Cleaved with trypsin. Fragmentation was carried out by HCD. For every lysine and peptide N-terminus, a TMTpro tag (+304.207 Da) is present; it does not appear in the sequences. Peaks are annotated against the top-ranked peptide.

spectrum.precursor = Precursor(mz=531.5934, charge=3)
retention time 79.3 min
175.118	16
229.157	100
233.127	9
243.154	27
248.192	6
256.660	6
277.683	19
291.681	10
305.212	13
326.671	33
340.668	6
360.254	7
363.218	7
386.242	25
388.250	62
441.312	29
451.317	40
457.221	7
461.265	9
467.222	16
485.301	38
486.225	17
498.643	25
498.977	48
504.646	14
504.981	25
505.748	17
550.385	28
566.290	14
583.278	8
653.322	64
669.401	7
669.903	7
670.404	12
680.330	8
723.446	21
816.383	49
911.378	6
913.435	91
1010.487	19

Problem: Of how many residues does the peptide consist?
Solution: The peptide is 10 residues long.

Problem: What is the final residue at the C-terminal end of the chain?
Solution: R, that is, arginine.

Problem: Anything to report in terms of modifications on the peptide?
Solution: Yes, namely phosphorylation on T1.

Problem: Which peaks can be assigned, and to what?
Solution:
175.118,y(1)+ +R
467.222,y(3)+ +YE
566.290,y(4)+ +V
653.322,y(5)+ +S
816.383,y(6)+ +Y
913.435,y(7)+ +P
457.221,y(7)++
1010.487,y(8)+ +P
505.748,y(8)++
486.225,b(1)+ +T(ph)
583.278,b(2)+ +P
680.330,b(3)+ +P
485.301,b(2)-H3PO4+
305.212,whole tag

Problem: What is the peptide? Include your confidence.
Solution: T(ph)PPPYSVYER
Probability correct: 0.99